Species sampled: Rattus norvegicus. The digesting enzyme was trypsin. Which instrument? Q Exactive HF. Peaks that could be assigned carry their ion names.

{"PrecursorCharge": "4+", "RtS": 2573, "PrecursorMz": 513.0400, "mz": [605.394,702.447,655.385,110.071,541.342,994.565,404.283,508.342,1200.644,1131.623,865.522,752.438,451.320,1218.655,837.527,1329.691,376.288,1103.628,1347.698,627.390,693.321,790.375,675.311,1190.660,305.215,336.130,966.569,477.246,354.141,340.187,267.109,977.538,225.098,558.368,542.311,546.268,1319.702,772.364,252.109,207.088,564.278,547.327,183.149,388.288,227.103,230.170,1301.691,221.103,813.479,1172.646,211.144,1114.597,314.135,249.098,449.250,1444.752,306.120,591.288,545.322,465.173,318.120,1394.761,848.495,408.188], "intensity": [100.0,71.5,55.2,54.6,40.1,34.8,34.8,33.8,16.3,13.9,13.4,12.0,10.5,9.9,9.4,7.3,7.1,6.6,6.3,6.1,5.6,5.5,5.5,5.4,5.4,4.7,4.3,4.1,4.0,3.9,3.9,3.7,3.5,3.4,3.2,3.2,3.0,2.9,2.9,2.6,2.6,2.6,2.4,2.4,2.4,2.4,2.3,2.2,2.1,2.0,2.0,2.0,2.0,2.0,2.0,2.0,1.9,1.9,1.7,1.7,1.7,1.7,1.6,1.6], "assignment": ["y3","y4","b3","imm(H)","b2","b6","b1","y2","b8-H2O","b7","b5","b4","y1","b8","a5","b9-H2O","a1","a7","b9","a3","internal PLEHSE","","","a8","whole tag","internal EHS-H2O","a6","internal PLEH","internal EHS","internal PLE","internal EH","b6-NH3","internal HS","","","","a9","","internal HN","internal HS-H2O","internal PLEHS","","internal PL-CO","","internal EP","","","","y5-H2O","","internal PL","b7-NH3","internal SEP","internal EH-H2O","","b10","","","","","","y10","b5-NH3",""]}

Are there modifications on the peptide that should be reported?
Yes. Present: a TMTpro tag on the N-terminus and a TMTpro tag on K13.

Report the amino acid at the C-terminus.
K (lysine).

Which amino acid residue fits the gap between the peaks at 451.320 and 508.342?
The gap equals 57.022 and corresponds to glycine (G), which has a residue mass of 57.021.

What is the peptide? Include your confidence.
* (+304.21)-VHNPLEHSEPPGK(+304.21) (confidence 99%)

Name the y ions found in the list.
y1, y2, y3, y4 and y10.

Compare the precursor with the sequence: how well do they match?
The error is +0.4 ppm relative to the theoretical m/z of 513.0398.